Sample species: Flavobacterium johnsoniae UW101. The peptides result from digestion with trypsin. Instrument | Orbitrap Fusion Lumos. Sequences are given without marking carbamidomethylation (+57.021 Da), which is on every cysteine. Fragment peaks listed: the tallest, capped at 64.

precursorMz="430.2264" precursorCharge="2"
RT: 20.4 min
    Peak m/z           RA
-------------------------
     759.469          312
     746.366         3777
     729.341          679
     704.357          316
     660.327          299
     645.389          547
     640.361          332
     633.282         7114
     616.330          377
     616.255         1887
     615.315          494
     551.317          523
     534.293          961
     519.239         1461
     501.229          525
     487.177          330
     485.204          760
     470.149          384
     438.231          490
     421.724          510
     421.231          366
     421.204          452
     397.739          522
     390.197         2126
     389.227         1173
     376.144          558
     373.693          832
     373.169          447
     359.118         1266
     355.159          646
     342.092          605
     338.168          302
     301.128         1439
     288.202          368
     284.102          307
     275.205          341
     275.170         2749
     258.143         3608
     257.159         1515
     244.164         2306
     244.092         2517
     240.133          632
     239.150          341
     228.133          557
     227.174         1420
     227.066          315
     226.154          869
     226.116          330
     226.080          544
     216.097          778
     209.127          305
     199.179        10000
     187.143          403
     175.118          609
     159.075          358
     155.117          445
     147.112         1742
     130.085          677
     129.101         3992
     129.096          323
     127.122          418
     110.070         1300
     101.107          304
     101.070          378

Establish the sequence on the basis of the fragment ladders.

The neutral mass calculated from the precursor m/z 430.2264 and charge 2+ is 858.438 Da.

The y ions, taken from the C-terminus, build up from water plus a proton (19.018):
y1 147.112: +128.094 = K
y2 275.170: +128.058 = Q
y3 390.197: +115.027 = D
y4 519.239: +129.042 = E
y5 633.282: +114.043 = N
y6 746.366: +113.084 = L/I
What remains between the final y ion and the whole peptide (MH+)? 113.08 = L/I

The peptide assignment is LLNEDQK, for which the calculated mass is 858.445 Da. Caveat: nothing in these steps tells L from I.

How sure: 0.99
Fragment ions:
* 147.112 = y1
* 275.170 = y2
* 390.197 = y3
* 519.239 = y4
* 633.282 = y5
* 746.366 = y6
* 227.174 = b2
* 129.101 = y1-H2O
* 130.085 = y1-NH3
* 257.159 = y2-H2O
* 258.143 = y2-NH3
* 373.169 = y3-NH3
* 501.229 = y4-H2O
* 616.255 = y5-NH3
* 729.341 = y6-NH3
* 199.179 = a2
* 216.097 = internal-NE-CO
* 226.080 = internal-NE-H2O
* 228.133 = internal-LN
* 244.092 = internal-NE
* 359.118 = internal-NED
* 487.177 = internal-NEDQ
* 101.070 = Q immonium
* 101.107 = K immonium